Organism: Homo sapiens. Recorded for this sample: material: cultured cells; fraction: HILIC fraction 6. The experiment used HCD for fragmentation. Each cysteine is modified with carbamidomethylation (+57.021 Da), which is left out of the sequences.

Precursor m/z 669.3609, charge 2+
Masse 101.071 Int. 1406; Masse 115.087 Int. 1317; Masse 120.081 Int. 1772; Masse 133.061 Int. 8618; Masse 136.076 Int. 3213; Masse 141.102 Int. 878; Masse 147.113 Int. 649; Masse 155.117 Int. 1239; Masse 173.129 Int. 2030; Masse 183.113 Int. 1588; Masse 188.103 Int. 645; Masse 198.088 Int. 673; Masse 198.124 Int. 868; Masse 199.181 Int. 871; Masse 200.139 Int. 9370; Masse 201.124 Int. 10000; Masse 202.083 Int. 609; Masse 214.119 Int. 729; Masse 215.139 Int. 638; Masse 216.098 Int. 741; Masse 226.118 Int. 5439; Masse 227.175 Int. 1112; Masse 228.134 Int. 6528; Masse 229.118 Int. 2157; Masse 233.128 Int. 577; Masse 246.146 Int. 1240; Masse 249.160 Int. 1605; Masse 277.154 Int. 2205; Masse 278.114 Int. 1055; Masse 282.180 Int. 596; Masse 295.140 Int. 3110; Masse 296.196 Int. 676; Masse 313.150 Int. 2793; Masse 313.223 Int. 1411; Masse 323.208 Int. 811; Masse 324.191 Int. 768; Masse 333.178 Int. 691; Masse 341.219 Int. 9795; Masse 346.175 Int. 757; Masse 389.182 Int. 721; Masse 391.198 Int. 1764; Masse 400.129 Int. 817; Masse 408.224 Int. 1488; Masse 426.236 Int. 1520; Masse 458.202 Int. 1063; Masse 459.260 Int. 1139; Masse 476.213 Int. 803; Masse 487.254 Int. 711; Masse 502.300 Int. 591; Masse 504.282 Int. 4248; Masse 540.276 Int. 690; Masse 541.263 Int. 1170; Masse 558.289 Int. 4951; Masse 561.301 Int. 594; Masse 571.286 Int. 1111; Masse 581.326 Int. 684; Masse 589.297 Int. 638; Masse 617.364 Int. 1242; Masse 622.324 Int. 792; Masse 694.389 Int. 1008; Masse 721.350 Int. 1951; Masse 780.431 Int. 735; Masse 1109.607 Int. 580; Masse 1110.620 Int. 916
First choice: NLLYIYPQSLN
Confidence: very high, 99%
Competing matches: none close
Modifications: none
Molecular formula: C63H96N14O18
Cleavages seen: 8 of 10
Peaks accounted for:
101.071 → imm. Q
133.061 → y1
136.076 → imm. Y
173.129 → internal SL-CO
183.113 → internal SL-H2O
188.103 → internal QS-CO
198.088 → internal QS-H2O
198.124 → internal PQ-CO
199.181 → internal LL-CO
200.139 → a2
201.124 → internal SL
216.098 → internal QS
226.118 → internal PQ
227.175 → internal LL
228.134 → b2
229.118 → y2-NH3
246.146 → y2
249.160 → internal LY-CO
277.154 → internal LY
295.140 → internal PQS-H2O
313.150 → internal PQS
313.223 → a3
323.208 → b3-H2O
324.191 → b3-NH3
333.178 → y3
341.219 → b3
389.182 → internal YPQ
426.236 → internal PQSL
476.213 → internal YPQS
487.254 → b4-NH3
504.282 → b4
540.276 → y5-H2O
541.263 → y5-NH3
558.289 → y5
617.364 → b5
721.350 → y6
780.431 → b6